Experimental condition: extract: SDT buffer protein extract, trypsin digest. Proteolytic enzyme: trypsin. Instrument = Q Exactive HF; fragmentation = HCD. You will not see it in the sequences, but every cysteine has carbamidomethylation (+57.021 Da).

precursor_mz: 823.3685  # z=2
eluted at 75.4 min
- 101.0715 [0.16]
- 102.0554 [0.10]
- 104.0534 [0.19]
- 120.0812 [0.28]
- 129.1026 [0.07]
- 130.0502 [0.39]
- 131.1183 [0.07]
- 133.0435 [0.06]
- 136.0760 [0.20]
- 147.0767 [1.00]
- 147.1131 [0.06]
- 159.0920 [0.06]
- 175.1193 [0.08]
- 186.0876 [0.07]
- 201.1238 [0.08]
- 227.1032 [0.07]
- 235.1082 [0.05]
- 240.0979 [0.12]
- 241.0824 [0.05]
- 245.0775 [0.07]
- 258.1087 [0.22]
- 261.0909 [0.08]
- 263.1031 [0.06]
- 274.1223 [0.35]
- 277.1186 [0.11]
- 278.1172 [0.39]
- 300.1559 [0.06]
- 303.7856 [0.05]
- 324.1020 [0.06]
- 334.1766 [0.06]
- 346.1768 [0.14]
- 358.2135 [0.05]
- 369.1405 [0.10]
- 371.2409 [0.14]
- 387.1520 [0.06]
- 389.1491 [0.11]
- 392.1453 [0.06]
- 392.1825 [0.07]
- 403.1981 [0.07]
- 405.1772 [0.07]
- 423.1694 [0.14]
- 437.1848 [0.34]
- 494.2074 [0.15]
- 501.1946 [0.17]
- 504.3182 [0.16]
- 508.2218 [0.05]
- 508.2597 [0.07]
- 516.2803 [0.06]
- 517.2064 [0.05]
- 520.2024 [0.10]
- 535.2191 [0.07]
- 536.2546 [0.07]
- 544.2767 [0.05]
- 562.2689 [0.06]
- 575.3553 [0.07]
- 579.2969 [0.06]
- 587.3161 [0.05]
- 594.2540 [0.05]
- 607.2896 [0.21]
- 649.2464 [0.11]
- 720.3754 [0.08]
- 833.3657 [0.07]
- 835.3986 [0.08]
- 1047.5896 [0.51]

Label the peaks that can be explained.
y1 (147.0767), y2 (278.1172), y4 (535.2191), b2 (274.1223), b3 (437.1848), b4 (536.2546), b5 (607.2896), b6 (720.3754), b7 (835.3986), y1-NH3 (130.0502), y2-NH3 (261.0909), y3-H2O (389.1491), y4-H2O (517.2064), a4 (508.2597), a5 (579.2969), DF-CO internal (235.1082), EQ-H2O internal (240.0979), EQ internal (258.1087), DF internal (263.1031), FE internal (277.1186), ALD internal (300.1559), CY internal (324.1020), YVA internal (334.1766), EQE-H2O internal (369.1405), EQE internal (387.1520), DFE internal (392.1453), FEQ internal (405.1772), CYV internal (423.1694), CYVA internal (494.2074), DFEQ internal (520.2024), Q immonium (101.0715), E immonium (102.0554), M immonium (104.0534), F immonium (120.0812), C(cam) immonium (133.0435), Y immonium (136.0760)

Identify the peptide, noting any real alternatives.
LCYVALDFEQEMQ (very high, 99%)

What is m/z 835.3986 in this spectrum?
m/z 835.3986 corresponds to b7, i.e. the first 7 residues (LCYVALD), charge 1+.

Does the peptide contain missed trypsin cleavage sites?
No missed sites.

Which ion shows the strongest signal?
Identity of m/z 147.0767: y1 - the last residue (Q), charge 1+.

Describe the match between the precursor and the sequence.
The error is +3.7 ppm relative to the theoretical m/z of 823.3655.